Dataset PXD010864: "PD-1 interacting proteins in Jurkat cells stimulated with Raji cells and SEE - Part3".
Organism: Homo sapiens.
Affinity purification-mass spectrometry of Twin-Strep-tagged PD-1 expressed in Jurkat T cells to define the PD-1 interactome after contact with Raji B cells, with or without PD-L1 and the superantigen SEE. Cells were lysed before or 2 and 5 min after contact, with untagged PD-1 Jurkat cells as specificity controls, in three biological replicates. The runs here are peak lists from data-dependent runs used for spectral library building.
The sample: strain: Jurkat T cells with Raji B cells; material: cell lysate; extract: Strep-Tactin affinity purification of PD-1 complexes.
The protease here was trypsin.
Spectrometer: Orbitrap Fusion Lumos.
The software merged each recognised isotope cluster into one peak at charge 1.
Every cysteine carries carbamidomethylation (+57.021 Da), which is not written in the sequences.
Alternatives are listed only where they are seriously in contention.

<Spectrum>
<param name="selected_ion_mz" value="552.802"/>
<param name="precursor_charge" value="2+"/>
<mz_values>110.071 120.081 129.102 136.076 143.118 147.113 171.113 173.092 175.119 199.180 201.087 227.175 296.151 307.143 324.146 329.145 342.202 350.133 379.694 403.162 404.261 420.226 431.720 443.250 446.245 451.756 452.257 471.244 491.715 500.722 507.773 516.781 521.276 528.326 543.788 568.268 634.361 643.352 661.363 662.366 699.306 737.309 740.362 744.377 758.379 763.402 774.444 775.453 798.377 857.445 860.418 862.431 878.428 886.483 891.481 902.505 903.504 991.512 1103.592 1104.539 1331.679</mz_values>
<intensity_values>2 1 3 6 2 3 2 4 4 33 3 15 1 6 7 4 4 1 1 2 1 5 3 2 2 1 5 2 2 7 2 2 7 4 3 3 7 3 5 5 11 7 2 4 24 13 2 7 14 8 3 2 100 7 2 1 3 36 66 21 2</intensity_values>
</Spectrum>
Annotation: y1 (147.113), y2 (307.143), y3 (420.226), y4 (521.276), y5 (634.361), y6 (763.402), y7 (878.428), y8 (991.512), b2 (227.175), b3 (342.202), b4 (471.244), y1-H2O (129.102), y7-H2O (860.418), a2 (199.180), a4 (443.250)
Shortlist:
1. ILDELTLCK: 0.99
Calculated monoisotopic mass: 1103.5896 Da; Explained intensity: 47%; Bond coverage: 8 of 8; Residues whose order the peaks leave open: none